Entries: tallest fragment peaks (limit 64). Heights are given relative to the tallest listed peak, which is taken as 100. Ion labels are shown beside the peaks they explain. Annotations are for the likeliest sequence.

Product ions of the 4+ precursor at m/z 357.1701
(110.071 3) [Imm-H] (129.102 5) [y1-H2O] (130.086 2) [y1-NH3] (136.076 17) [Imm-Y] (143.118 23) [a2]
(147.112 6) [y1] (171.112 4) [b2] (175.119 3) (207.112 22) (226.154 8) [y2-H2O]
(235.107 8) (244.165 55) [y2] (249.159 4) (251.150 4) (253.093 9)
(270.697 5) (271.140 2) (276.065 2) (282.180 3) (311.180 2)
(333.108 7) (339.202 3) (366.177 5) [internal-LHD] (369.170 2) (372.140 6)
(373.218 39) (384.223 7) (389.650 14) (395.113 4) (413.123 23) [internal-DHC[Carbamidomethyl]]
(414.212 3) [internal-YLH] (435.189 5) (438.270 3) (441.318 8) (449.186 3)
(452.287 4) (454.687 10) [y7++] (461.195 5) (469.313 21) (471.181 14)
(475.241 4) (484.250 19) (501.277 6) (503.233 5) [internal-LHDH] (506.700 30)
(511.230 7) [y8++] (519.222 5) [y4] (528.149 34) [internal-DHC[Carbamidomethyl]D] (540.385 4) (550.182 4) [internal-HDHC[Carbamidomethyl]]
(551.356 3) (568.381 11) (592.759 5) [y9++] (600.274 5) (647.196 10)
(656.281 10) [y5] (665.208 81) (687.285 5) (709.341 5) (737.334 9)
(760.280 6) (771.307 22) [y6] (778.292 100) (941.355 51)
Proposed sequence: GLAYLHDHC[Carbamidomethyl]DPK (0.99)
Modified residues: carbamidomethylation on C9
Calculated monoisotopic mass: 1424.6507 Da
Bonds covered: 9 of 11
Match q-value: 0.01
Stretches of unproven order: G1-L2, C9-D10

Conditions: Species sampled: Solanum tuberosum. Sample details: material: recombinant protein (GST-StBPA) in vitro kinase reaction; treatment: MBP-StBAK1 kinase domain. Proteolysis was carried out with trypsin. MS used: Q Exactive.